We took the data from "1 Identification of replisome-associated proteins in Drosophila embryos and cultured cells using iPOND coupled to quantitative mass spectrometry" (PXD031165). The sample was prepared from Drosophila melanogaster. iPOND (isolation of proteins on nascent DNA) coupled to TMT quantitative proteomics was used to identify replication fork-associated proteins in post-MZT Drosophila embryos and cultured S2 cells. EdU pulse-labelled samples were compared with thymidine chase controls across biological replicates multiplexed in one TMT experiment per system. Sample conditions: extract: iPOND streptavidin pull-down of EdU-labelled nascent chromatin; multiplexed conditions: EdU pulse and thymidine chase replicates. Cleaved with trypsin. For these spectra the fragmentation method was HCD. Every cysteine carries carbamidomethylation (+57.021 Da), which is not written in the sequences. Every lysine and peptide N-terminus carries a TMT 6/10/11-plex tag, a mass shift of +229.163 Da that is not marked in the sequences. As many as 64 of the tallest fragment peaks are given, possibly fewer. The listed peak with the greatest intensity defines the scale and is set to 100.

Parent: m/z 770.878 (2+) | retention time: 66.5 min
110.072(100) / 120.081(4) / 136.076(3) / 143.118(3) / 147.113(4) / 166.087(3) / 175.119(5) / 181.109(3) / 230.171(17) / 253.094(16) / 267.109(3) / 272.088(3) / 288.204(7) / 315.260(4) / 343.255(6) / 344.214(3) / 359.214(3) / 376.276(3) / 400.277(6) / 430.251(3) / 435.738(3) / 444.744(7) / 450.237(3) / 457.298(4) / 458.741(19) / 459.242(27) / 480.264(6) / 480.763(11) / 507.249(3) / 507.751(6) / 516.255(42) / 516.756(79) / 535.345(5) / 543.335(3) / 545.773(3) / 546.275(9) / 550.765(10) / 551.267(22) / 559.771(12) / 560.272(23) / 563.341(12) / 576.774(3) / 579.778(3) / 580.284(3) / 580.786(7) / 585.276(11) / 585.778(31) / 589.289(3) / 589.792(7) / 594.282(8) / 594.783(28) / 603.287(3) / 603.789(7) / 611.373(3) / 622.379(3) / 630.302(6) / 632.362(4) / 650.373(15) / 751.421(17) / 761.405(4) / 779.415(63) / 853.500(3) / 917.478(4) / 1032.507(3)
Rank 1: LGYSEHDSSAVF
Est. probability: 99%
Molecular formula: C66[13C]4H102N15[15N]O23; From protein: Cytokine-like nuclear factor N-PAC (Ndf, Q8T079); Protein's organism: Drosophila melanogaster; Observed mass: 1539.741 Da; Specificity: one end was not made by the enzyme
Interpreted peaks:
110.072,imm. H
779.415,b5
516.255,b7²⁺
458.741,b6²⁺
230.171,cleaved tag
751.421,a5
253.094,internal-HD
650.373,b4
559.771,b8²⁺
563.341,b3
550.765,b8-H2O²⁺
594.282,b9-H2O²⁺
343.255,b1
400.277,b2
535.345,a3
761.405,b5-H2O
315.260,a1
120.081,imm. F
632.362,b4-H2O
603.287,b9²⁺
166.087,y1
136.076,imm. Y
507.249,b7-H2O²⁺
622.379,a4
267.109,internal-EH